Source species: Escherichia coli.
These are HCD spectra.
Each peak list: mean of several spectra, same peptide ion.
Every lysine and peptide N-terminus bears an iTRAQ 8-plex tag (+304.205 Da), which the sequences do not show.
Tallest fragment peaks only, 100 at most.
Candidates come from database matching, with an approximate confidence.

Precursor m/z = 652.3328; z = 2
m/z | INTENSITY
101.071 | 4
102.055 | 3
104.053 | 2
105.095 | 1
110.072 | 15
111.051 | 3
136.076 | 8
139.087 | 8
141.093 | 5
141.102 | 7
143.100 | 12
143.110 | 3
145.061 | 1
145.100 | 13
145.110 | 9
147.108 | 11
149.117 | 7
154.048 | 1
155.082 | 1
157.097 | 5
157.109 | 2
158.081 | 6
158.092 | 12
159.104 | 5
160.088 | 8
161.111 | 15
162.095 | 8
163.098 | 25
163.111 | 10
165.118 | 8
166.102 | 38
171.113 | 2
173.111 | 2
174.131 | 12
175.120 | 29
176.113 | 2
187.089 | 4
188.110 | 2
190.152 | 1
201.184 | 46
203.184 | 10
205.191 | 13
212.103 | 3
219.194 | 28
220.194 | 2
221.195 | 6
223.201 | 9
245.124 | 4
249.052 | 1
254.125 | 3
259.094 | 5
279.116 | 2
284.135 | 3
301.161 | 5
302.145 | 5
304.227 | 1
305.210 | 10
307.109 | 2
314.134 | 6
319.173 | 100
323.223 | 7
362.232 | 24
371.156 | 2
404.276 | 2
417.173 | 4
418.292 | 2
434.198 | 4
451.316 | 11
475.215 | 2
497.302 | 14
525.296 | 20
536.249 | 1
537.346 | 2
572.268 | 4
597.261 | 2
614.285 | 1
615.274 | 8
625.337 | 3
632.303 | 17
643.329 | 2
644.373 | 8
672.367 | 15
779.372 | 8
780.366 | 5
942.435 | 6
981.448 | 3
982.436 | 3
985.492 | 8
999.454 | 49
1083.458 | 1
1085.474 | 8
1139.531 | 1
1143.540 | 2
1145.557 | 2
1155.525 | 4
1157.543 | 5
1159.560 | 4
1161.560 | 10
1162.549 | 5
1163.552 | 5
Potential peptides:
#1 GYFPTDGSR (prob. 0.99)
Modifications: only the fixed ones
Elemental formula: C51[13C]7H86N15[15N]O18
Bond coverage: 6 of 8
Assigned peaks: {"y3": 319.173, "y1": 175.120, "b1": 362.232, "b2": 525.296, "y6": 632.303, "b3": 672.367, "a2": 497.302, "y1-NH3": 158.092, "whole tag": 305.210, "a3": 644.373, "y7": 779.372, "imm Y": 136.076, "b6": 985.492, "y6-NH3": 615.274, "y8": 942.435, "PTD internal": 314.134, "y3-NH3": 302.145, "y3-H2O": 301.161, "y7 isotope": 780.366, "y4-NH3": 417.173, "y2-NH3": 245.124, "y4": 434.198, "PTDG internal": 371.156, "y1-H2O": 157.109, "precursor-H2O^2": 643.329, "y6-H2O": 614.285}